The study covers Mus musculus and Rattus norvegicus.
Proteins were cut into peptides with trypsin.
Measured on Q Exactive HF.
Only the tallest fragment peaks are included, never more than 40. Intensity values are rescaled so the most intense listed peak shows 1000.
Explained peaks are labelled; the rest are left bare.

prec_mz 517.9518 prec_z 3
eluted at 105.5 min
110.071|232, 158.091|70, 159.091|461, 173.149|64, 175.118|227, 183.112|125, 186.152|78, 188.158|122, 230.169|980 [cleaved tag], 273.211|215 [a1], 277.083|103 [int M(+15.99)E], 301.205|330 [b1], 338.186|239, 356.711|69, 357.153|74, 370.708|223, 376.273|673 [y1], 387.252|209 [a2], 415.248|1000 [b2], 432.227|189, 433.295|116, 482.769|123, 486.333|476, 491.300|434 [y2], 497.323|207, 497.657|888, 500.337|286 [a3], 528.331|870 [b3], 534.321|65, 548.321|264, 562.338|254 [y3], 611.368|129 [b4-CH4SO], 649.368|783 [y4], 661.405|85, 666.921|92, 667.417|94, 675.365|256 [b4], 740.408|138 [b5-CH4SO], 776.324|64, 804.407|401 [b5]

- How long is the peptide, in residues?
  Number of residues: 10.

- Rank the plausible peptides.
  - (+229.16)-ANLM(+15.99)EVSADK(+229.16), 99%

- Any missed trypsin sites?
  It has none.

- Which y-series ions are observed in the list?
  y1, y2, y3 and y4.

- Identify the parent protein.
  Lupus La protein homolog (Ssb, P38656, Rattus norvegicus), residues 77 to 86.